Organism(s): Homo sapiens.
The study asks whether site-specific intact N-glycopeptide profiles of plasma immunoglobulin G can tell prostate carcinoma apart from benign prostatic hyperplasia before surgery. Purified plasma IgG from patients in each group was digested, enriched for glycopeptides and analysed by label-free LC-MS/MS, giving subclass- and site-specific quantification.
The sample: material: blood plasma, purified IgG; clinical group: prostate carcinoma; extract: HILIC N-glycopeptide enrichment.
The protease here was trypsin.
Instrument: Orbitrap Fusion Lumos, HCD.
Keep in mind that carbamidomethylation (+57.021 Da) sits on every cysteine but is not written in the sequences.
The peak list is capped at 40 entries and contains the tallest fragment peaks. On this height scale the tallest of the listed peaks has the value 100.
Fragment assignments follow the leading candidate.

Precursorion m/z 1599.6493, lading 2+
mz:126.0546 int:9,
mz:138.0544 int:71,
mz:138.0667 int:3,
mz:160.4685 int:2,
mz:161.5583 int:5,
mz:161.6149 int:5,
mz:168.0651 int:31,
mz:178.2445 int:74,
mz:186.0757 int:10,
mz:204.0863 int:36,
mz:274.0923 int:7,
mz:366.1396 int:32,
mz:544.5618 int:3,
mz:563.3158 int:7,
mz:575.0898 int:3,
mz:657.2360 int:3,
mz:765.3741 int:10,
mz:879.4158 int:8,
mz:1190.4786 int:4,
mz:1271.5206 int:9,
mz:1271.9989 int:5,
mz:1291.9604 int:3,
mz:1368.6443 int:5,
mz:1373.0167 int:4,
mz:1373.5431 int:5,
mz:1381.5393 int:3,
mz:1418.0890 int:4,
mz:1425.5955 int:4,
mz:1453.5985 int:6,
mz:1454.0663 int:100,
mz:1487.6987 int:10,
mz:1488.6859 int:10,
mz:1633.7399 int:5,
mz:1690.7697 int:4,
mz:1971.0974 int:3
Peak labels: y5 at 563.3158; y7 at 765.3741; y8 at 879.4158; oxonium HexNAc fragment at 138.0544; oxonium HexNAc-2H2O at 168.0651; oxonium HexNAc-H2O at 186.0757; oxonium HexNAc at 204.0863; oxonium NeuAc-H2O at 274.0923; oxonium HexHexNAc at 366.1396; oxonium HexHexNAcNeuAc at 657.2360; Y1 at 1487.6987; Y2 at 1690.7697
Best candidate: YKNNSDISSTR plus an N-glycan near 1914 Da; its composition is open 90%
Measured neutral mass: 3197.284 Da